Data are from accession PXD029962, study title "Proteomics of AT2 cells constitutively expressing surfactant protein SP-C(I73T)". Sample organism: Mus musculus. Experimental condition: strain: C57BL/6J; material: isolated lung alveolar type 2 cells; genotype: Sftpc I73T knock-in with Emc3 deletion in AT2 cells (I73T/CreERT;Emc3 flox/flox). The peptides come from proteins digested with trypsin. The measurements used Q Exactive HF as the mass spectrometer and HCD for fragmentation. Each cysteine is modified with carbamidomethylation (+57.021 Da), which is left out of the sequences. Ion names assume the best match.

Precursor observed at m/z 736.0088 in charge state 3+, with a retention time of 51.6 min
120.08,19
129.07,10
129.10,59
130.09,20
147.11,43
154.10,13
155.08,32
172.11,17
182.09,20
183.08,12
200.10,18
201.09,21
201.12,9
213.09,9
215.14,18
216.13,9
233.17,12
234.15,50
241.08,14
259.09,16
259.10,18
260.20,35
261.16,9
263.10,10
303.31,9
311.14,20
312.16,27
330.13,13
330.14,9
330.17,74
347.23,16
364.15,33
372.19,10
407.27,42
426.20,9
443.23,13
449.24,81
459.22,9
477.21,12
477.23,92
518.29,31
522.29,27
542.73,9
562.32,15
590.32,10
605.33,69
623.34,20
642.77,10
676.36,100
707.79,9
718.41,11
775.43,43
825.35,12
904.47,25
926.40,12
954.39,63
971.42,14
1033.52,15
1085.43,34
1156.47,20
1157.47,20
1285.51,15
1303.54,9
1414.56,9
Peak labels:
m/z 147.11: y1
m/z 234.15: y2
m/z 347.23: y3
m/z 518.29: y5
m/z 605.33: y6
m/z 676.36: y7
m/z 775.43: y8
m/z 904.47: y9
m/z 1033.52: y10
m/z 200.10: b2
m/z 971.42: b8
m/z 129.10: y1-H2O
m/z 130.09: y1-NH3
m/z 216.13: y2-H2O
m/z 182.09: b2-H2O
m/z 183.08: b2-NH3
m/z 311.14: b3-NH3
m/z 825.35: b7-NH3
m/z 954.39: b8-NH3
m/z 477.21: b8-H2O(2+)
m/z 1085.43: b9-NH3
m/z 542.73: b9-H2O(2+)
m/z 1156.47: b10-NH3
m/z 1285.51: b11-NH3
m/z 642.77: b11-H2O(2+)
m/z 1414.56: b12-NH3
m/z 172.11: a2
m/z 201.09: internal AE
m/z 201.12: internal LS
m/z 241.08: internal EE-H2O
m/z 259.09: internal EE
m/z 259.10: internal SGN
m/z 330.13: internal AEE
m/z 330.14: internal ASGN
m/z 372.19: internal SGNL
m/z 1157.47: b10-NH3 iso1
Possible sequences:
1. QAQQDRDEMAEEVASGNLSK	high, 99%
Calculated mass: 2204.9968 Da | Precursor error: +3.5 ppm | Explained intensity: 57% | Cleavages seen: 11 of 19 | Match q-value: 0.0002 | Protein: Myosin-14 (Myh14, Q6URW6)